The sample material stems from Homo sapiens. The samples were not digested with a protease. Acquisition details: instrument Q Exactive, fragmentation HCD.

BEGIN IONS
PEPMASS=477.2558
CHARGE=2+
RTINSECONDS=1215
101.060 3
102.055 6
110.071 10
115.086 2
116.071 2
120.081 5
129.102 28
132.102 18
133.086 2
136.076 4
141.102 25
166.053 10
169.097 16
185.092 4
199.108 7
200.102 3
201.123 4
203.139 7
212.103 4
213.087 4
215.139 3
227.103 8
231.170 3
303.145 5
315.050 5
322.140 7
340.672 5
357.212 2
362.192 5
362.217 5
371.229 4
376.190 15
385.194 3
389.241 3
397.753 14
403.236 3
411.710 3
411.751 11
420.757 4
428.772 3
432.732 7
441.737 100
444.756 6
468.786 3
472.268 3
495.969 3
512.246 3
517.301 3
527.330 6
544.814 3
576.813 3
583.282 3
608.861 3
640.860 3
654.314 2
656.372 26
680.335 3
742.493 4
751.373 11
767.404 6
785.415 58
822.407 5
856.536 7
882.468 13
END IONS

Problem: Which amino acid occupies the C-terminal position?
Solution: Leucine or isoleucine, i.e. L/I.

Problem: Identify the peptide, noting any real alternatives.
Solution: APEERPAAL
Posterior probability: 99%

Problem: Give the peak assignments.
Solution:
ion	m/z
imm E	102.06
y(1)	132.10
a(2)	141.10
b(2)	169.10
PE-CO internal	199.11
y(2)	203.14
PE internal	227.10
b(6)(2+)	340.67
y(4)	371.23
b(7)(2+)	376.19
b(8)(2+)	411.71
y(8)-H2O(2+)	432.73
y(8)(2+)	441.74
PEER internal	512.25
y(5)	527.33
b(5)	583.28
y(6)	656.37
b(6)	680.34
b(7)	751.37
y(7)-H2O	767.40
y(7)	785.42
b(8)	822.41
y(8)	882.47

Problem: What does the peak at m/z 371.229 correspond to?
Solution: The ion at m/z 371.229 is y(4), corresponding to the last 4 residues (PAAL), charge 1+.